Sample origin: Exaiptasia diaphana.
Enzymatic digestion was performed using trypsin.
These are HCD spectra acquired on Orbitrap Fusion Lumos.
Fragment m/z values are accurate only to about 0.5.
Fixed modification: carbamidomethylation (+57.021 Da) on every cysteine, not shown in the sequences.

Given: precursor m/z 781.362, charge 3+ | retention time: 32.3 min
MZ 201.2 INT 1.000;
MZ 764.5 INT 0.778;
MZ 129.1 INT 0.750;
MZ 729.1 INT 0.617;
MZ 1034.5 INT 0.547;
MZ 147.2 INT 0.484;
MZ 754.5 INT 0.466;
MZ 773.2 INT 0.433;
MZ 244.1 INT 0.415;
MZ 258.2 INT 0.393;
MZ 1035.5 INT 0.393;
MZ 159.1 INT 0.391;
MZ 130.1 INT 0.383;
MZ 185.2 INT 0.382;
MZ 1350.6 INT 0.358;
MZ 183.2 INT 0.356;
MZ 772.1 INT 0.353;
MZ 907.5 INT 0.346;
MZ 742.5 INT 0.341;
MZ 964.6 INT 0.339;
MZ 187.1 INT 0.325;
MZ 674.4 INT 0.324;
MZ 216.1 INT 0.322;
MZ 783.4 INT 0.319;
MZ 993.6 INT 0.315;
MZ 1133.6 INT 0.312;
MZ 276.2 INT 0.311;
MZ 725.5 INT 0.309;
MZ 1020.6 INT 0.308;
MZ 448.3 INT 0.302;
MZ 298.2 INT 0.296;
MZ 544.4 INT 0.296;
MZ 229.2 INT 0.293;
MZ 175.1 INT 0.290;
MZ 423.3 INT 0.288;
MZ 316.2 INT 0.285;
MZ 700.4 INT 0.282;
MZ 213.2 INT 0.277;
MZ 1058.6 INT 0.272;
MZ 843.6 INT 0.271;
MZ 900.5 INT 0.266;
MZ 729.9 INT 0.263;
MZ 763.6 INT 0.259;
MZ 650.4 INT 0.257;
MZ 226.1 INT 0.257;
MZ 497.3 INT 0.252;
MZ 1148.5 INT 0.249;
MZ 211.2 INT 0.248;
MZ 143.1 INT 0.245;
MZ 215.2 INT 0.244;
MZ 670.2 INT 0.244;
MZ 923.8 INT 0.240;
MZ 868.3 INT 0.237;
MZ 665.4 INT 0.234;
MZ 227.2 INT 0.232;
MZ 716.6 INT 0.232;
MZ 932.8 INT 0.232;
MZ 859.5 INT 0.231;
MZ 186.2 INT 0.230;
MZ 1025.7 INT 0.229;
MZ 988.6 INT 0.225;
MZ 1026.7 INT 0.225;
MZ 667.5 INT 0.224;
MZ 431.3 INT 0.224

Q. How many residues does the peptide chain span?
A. The peptide has 20 residues.

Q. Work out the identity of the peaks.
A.
* 129.1 = y(1)-H2O
* 147.2 = y(1)
* 201.2 = a(2)
* 211.2 = b(2)-H2O
* 229.2 = b(2)
* 276.2 = y(2)
* 298.2 = b(3)-H2O
* 316.2 = b(3)
* 423.3 = y(3)
* 544.4 = b(5)
* 650.4 = y(5)
* 742.5 = y(12)++
* 764.5 = y(6)
* 843.6 = y(14)++
* 859.5 = b(8)
* 964.6 = y(16)++
* 988.6 = b(9)-H2O
* 1350.6 = b(12)

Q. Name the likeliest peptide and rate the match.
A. EVSVELSDM[Oxidation]KSEEVNQVM[Oxidation]EK
ID confidence: very strong, 99%

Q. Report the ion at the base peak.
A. For m/z 201.2, the assignment is a(2): the first 2 residues (EV), charge 1+, minus CO.

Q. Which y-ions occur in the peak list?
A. y1, y2, y3, y5, y6, y12, y14 and y16.

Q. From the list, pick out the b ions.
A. b2, b3, b5, b8 and b12.